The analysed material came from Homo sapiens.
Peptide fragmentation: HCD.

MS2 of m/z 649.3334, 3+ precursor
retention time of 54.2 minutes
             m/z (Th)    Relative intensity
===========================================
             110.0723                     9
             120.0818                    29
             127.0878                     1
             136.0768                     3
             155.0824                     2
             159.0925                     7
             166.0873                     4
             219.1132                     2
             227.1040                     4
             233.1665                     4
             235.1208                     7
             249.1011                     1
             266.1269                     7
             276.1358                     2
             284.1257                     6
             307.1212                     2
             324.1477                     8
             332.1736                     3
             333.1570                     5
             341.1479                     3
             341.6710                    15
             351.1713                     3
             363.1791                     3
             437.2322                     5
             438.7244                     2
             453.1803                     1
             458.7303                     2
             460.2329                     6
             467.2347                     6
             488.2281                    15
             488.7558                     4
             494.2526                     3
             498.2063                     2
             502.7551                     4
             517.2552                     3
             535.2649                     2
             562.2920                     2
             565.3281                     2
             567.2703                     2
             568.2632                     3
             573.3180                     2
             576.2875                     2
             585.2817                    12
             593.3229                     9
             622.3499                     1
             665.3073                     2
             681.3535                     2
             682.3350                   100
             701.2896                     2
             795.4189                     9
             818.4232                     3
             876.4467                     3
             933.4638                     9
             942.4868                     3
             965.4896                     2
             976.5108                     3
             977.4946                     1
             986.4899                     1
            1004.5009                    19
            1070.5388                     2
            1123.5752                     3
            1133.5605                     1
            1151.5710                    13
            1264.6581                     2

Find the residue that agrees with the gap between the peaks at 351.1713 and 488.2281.
The step is 137.0568; histidine (H) has residue mass 137.0589 and matches it.

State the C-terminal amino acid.
Phenylalanine, i.e. F.

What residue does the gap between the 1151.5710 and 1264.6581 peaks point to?
It works out to 113.0871, which fits leucine or isoleucine (L/I) (residue mass 113.0841).

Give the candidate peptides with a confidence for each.
WHLGVGPEGAFLPPHQGF
Chance of being right: 0.99

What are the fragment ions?
imm(H) at 110.0723; imm(F) at 120.0818; int GP-28 at 127.0878; int GP at 155.0824; imm(W) at 159.0925; y1 at 166.0873; int AF at 219.1132; int PE at 227.1040; int PH at 235.1208; int HQ at 266.1269; int GAF at 276.1358; int GPE at 284.1257; b2 at 324.1477; int PPH at 332.1736; y6-17^2 at 333.1570; int GPEG at 341.1479; y6^2 at 341.6710; y3 at 351.1713; int PHQ at 363.1791; b3 at 437.2322; b8^2 at 438.7244; int PPHQ at 460.2329; b9^2 at 467.2347; y4 at 488.2281; b4 at 494.2526; b10^2 at 502.7551; int PPHQG at 517.2552; a5 at 565.3281; b11^2 at 576.2875; y5 at 585.2817; b5 at 593.3229; y6-17 at 665.3073; b13^2 at 681.3535; y6 at 682.3350; y7 at 795.4189; b8 at 876.4467; b9 at 933.4638; y8 at 942.4868; a10 at 976.5108; b10-18 at 986.4899; b10 at 1004.5009; y10 at 1070.5388; a11 at 1123.5752; b11-18 at 1133.5605; b11 at 1151.5710; b12 at 1264.6581

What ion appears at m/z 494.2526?
At m/z 494.2526 the ion is b4, which denotes the first 4 residues (WHLG), charge 1+.